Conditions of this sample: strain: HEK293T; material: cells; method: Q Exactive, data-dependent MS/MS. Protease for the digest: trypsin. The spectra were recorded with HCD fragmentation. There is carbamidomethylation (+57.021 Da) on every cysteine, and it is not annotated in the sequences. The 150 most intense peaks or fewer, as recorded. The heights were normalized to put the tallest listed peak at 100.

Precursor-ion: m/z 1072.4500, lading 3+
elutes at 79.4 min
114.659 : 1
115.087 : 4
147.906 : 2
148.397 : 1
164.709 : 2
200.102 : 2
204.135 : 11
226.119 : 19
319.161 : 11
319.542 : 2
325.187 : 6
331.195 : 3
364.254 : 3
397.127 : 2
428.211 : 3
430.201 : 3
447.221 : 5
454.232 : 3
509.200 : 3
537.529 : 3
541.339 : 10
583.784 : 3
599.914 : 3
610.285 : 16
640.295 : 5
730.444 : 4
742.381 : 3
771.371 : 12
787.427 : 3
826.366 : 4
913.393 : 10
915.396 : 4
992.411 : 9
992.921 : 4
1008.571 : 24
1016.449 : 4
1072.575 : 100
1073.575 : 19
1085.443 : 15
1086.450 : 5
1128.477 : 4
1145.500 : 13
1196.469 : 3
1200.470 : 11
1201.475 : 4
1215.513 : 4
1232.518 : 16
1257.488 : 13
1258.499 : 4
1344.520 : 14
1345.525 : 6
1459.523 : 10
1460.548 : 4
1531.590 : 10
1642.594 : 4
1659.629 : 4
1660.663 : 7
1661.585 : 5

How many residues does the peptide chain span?
The peptide is 31 residues long.

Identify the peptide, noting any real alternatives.
LAQDSQQGGMESPQVEADSGDGDSSEYQDGK (near certain, 99%)

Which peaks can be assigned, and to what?
int AQ 200.102
y2 204.135
int PQ 226.119
y3 319.161
int PQV 325.187
b4 428.211
y4 447.221
int PQVE 454.232
y5 610.285
int PQVEAD 640.295
b7 771.371
y7 826.366
y8 913.393
y19^2 992.411
y19^2 isotope 992.921
b10 1016.449
y10 1085.443
y10 isotope 1086.450
b11-17 1128.477
b11 1145.500
y11 1200.470
y11 isotope 1201.475
b12 1232.518
y12 1257.488
y12 isotope 1258.499
y13 1344.520
y13 isotope 1345.525
y16-17 1642.594
y16 1659.629

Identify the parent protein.
DNA (cytosine-5)-methyltransferase 3B (DNMT3B, Q9UBC3), residues 191 to 221.